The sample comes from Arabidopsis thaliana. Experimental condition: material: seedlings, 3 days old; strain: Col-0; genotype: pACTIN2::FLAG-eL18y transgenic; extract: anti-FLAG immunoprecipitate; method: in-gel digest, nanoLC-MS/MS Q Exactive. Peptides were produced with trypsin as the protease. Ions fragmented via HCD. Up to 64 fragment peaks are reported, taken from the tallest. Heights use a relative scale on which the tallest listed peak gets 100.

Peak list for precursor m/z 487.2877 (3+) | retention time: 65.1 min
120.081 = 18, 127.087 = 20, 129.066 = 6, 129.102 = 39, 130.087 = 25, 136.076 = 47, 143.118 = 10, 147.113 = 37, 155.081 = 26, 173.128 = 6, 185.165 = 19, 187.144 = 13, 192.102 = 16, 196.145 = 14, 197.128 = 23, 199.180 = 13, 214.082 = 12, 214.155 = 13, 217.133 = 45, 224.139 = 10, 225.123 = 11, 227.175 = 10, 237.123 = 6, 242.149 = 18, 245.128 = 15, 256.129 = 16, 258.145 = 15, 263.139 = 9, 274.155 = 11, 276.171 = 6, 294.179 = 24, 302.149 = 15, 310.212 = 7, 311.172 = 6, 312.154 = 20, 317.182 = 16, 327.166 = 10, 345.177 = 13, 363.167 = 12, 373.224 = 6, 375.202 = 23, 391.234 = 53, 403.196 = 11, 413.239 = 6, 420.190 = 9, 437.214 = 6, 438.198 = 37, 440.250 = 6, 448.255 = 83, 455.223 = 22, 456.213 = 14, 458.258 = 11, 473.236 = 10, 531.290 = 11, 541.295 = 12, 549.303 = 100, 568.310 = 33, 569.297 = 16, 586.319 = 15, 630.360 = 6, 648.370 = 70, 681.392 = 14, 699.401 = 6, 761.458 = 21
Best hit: QLSSGLLLVTGPFK (very strong, 99%)
Chemical formula: C68H114N16O19
Monoisotopic mass: 1458.8446 Da
Precursor error: -2.3 ppm
Share of listed intensity explained: 72%
Backbone bonds with an ion: 10 of 13
Observed mass: 1458.841 Da
Peaks accounted for: y1 at 147.113, y2 at 294.179, y3 at 391.234, y4 at 448.255, y5 at 549.303, y6 at 648.370, y7 at 761.458, b2 at 242.149, b5 at 473.236, b6 at 586.319, b7 at 699.401, y1-H2O at 129.102, y1-NH3 at 130.087, y2-H2O at 276.171, y3-H2O at 373.224, y5-H2O at 531.290, y6-H2O at 630.360, b2-H2O at 224.139, b2-NH3 at 225.123, b3-H2O at 311.172, b3-NH3 at 312.154, b5-H2O at 455.223, b5-NH3 at 456.213, b6-H2O at 568.310, b6-NH3 at 569.297, b7-H2O at 681.392, a2 at 214.155, int GP-CO at 127.087, int GP at 155.081, int LL-CO at 199.180, int PF-CO at 217.133, int LL at 227.175, int PF at 245.128, int TGP at 256.129, int SGL at 258.145, int GPF at 302.149, int LSSG at 345.177, int TGPF at 403.196, imm F at 120.081